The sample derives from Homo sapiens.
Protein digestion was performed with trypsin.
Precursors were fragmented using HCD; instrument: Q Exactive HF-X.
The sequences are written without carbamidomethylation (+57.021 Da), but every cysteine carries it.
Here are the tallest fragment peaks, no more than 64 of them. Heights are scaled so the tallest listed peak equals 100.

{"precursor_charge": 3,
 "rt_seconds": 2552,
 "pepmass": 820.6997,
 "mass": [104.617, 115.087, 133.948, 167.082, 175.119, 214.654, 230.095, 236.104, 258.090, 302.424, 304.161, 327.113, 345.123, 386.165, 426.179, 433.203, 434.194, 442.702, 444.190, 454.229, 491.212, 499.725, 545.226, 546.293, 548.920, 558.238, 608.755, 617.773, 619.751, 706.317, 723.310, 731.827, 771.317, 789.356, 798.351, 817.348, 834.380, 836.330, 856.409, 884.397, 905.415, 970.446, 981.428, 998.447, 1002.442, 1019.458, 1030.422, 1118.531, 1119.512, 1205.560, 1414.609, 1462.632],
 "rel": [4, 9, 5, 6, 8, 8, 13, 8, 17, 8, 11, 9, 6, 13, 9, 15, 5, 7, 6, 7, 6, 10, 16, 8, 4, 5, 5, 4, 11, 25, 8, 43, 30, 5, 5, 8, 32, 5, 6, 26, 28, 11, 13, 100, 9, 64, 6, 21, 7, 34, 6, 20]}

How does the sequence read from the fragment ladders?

The 3+ precursor at m/z 820.6997 corresponds to a neutral mass of 2459.077 Da.

y ions read from the C-terminal end; the starting point is water plus a proton (19.018):
y1 175.119: +156.101 = R
y2 304.161: +129.042 = E
y3 433.203: +129.042 = E
y4 546.293: +113.090 = L/I
y5 706.317: +160.024 = C(+57.02)
y6 834.380: +128.063 = Q
y7 905.415: +71.035 = A
y8 1019.458: +114.043 = N
y9 1118.531: +99.073 = V
y10 1205.560: +87.029 = S
y12 1462.632: +257.072 = a gap consistent with C(+57.02) + P
Final y -> MH+: 997.45 = an unresolved gap

b-ion ladder, read starting at the N-terminus, from a single proton (1.007):
b 545.226: +544.219 = an unresolved gap
b 771.317: +226.091 = a gap consistent with E + P
b 884.397: +113.080 = L/I
b 998.447: +114.050 = N

These singly charged ions give only part of the sequence: [gap 544.219][gap 226.091]LN[gap 257.072]SVNAQCLEER. L = Leu or Ile.

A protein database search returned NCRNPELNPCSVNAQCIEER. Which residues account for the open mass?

544.219: NC(+57.02)RN, 544.218 by calculation
226.091: PE, 226.095 by calculation
257.072: PC(+57.02), 257.083 by calculation
The peptide's calculated mass is 2459.074 Da.

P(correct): 99%
Fragment assignments: 175.119 y1, 304.161 y2, 433.203 y3, 546.293 y4, 706.317 y5, 834.380 y6, 905.415 y7, 1019.458 y8, 1118.531 y9, 1205.560 y10, 1462.632 y12, 731.827 y12++, 545.226 b4, 771.317 b6, 386.165 b6++, 884.397 b7, 442.702 b7++, 998.447 b8, 499.725 b8++, 817.348 y6-NH3, 1002.442 y8-NH3, 723.310 y12-NH3++, 434.194 b7-NH3++, 981.428 b8-NH3, 491.212 b8-NH3++, 619.751 b10-NH3++, 856.409 a7, 970.446 a8, 230.095 internal PC-CO, 258.090 internal PC, 327.113 internal PCS-H2O, 345.123 internal PCS, 444.190 internal PCSV, 454.229 internal NPEL, 558.238 internal PCSVN